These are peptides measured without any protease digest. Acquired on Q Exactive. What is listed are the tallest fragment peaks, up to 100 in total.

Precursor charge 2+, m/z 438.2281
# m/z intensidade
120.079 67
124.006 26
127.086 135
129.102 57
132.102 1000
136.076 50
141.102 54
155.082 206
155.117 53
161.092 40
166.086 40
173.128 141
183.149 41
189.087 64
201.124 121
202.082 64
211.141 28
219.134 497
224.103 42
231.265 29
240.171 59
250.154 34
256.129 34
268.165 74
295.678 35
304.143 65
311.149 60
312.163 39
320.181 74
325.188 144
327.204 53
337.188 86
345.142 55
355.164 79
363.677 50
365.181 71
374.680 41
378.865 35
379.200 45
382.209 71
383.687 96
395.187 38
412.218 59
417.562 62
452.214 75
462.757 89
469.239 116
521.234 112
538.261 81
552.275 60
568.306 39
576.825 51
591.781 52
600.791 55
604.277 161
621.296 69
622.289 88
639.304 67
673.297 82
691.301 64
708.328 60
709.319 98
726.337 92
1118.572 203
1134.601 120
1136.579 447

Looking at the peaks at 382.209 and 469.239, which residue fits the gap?
It works out to 87.030, which fits serine (S) (residue mass 87.032).

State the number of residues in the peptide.
Residues: 9.

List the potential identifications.
GPLNSSTSL, probability 99%

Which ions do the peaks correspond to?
{"132.102": "y1", "219.134": "y2", "320.181": "y3", "155.082": "b2", "268.165": "b3", "382.209": "b4", "469.239": "b5", "201.124": "y2-H2O", "250.154": "b3-H2O", "365.181": "b4-NH3", "452.214": "b5-NH3", "538.261": "b6-H2O", "639.304": "b7-H2O", "726.337": "b8-H2O", "127.086": "a2", "240.171": "a3", "161.092": "int(ST-CO)", "189.087": "int(ST)", "202.082": "int(NS)", "325.188": "int(PLN)", "412.218": "int(PLNS)"}

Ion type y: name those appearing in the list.
y1, y2 and y3.

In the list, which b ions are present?
b2, b3, b4 and b5.

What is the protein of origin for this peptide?
Histone-lysine N-methyltransferase 2A (KMT2A, Q03164), residues 2248 to 2256.

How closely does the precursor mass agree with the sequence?
The mass error is +2.3 ppm, as the calculated m/z is 438.2271.